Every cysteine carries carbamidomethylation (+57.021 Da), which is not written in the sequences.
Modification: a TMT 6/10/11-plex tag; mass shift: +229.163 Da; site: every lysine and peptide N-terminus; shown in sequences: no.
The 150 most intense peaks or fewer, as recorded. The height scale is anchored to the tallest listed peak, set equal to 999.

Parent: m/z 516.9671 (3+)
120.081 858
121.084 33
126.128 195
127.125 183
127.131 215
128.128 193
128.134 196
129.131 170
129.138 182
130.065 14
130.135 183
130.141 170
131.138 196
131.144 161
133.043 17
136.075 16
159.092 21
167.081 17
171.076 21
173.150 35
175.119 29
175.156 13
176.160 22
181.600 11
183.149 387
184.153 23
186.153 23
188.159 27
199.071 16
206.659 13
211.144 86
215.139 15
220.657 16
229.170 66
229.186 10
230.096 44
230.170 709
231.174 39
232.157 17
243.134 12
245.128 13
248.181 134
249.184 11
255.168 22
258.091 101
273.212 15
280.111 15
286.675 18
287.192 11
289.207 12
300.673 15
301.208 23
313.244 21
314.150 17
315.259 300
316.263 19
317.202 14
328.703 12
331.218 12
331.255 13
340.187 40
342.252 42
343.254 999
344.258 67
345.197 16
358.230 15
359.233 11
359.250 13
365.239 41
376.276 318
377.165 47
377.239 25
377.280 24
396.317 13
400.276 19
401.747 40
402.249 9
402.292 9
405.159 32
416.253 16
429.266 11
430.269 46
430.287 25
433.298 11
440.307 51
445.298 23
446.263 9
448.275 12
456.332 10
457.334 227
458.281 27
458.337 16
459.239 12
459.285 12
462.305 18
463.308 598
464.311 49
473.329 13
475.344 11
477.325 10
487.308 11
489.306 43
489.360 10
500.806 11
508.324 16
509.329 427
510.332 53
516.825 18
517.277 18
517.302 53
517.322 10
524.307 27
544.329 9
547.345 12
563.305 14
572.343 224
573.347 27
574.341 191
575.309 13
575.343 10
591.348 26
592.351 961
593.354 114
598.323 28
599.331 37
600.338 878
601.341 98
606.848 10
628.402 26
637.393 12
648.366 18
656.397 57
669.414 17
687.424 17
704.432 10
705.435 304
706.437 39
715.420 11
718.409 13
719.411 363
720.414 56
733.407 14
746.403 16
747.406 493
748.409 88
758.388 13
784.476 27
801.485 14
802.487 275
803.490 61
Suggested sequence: IPCFPIESK (0.99)
PTMs: only the fixed ones
Precursor mass error: +0.5 ppm
Explained intensity: 82%
Bonds covered: 8 of 8
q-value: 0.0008
Neutral mass: 1547.879 Da
Peak labels:
y1 376.276
y2 463.308
y2^2 232.157
y3 592.351
y4 705.435
y5 802.487
y5^2 401.747
b1 343.254
b2 440.307
b3 600.338
b4 747.406
y1-17 359.250
y2-18 445.298
y3-18 574.341
y4-18 687.424
y5-18 784.476
a1 315.259
a3 572.343
a4 719.411
int. PI-28 183.149
int. PI 211.144
int. IE-28 215.139
int. PC-28 230.096
int. IE 243.134
int. FP 245.128
int. PC 258.091
int. PIE 340.187
int. PCF 405.159
Imm-F 120.081
Imm-C(cam) 133.043
whole tag 230.170
tag reporter 126.128
tag reporter 127.125
tag reporter 127.131
tag reporter 128.128
tag reporter 128.134
tag reporter 129.131
tag reporter 129.138
tag reporter 130.135
tag reporter 130.141
tag reporter 131.138
tag reporter 131.144
Imm-F isotope 121.084
int. PI-28 isotope 184.153
whole tag isotope 231.174
a1 isotope 316.263
b1 isotope 344.258
y1 isotope 377.280
y5^2 isotope 402.249
y2 isotope 464.311
a3 isotope 573.347
y3-18 isotope 575.343
y3 isotope 593.354
b3 isotope 601.341
y4 isotope 706.437
a4 isotope 720.414
b4 isotope 748.409
y5 isotope 803.490

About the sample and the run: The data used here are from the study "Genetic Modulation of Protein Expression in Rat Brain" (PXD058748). The sample derives from Rattus norvegicus. Digested with trypsin. Recorded with HCD fragmentation (instrument: Orbitrap Fusion).